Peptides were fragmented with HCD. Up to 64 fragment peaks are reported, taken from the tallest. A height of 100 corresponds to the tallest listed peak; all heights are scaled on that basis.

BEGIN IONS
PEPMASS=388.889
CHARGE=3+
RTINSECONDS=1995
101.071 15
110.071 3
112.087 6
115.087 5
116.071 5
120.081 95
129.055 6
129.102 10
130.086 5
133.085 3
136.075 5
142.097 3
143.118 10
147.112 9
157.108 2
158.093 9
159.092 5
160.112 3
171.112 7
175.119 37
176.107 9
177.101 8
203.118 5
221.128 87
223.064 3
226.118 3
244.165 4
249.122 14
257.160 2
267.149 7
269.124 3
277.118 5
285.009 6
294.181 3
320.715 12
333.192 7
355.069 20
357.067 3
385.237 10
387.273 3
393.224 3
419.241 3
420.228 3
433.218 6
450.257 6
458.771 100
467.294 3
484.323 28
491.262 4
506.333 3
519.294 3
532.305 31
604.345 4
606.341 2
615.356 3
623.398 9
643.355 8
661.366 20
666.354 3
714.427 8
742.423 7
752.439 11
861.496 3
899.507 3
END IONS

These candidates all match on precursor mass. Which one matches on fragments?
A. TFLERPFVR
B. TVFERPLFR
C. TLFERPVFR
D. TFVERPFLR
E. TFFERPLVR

Pick E, TFFERPLVR. b and y ions matched in the spectrum: 4 for A, 2 for B, 2 for C, 4 for D and 8 for E.

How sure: 99%
Marked peaks: [(458.771, "y7++"), (120.081, "imm F"), (221.128, "a2"), (175.119, "y1"), (532.305, "y8++"), (484.323, "y4"), (249.122, "b2"), (320.715, "y5++"), (752.439, "y6-NH3"), (385.237, "y6++"), (158.093, "y1-NH3"), (623.398, "y5-NH3"), (450.257, "y7-NH3++"), (433.218, "internal-FER"), (112.087, "imm R-NH3"), (277.118, "internal-FE"), (387.273, "y3"), (467.294, "y4-NH3"), (899.507, "y7-NH3"), (257.160, "y2-NH3"), (157.108, "y1-H2O")]